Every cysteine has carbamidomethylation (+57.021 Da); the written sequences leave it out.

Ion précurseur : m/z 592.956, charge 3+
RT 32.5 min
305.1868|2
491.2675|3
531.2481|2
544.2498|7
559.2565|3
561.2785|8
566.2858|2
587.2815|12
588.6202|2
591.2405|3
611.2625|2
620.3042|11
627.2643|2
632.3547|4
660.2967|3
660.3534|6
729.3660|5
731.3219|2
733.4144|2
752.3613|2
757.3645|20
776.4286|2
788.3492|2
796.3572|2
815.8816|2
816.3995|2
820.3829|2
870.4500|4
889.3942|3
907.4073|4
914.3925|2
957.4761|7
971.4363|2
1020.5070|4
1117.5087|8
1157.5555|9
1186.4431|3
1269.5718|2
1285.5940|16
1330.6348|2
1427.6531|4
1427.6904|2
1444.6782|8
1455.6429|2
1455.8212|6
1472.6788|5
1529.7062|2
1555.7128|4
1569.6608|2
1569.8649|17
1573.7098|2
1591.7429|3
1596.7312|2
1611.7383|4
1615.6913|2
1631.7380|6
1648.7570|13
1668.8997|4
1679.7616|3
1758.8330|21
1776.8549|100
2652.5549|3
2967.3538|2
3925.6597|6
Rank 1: KGFNNVCSIHEWTGK, firm, 99%
Observed mass: 1775.846 Da
Fragment assignments: 305.19: y3, 491.27: y4, 531.25: y13^3, 544.25: b5-NH3, 559.26: y9^2, 561.28: b5, 587.28: p-NH3^3, 620.30: y5, 632.35: a6, 660.35: b6, 757.36: y6, 796.36: y13^2, 815.88: b14^2, 820.38: b7, 870.45: y7, 889.39: b8-H2O, 907.41: b8, 957.48: y8, 1020.51: b9, 1117.51: y9, 1157.56: b10, 1269.57: b11-NH3, 1330.63: y11, 1427.65: y12-NH3, 1444.68: y12, 1455.64: b12-NH3, 1472.68: b12, 1555.71: b13-H2O, 1573.71: b13, 1591.74: y13, 1631.74: y14-NH3, 1648.76: y14, 1776.85: p

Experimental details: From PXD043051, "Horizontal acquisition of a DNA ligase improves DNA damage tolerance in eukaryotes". The sample was prepared from Adineta vaga. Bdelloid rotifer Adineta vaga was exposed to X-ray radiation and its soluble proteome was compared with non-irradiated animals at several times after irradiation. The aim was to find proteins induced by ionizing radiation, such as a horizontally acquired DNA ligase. Experimental condition: material: whole animal soluble protein extract. Proteins were proteolysed with trypsin. Instrument of acquisition: timsTOF Pro.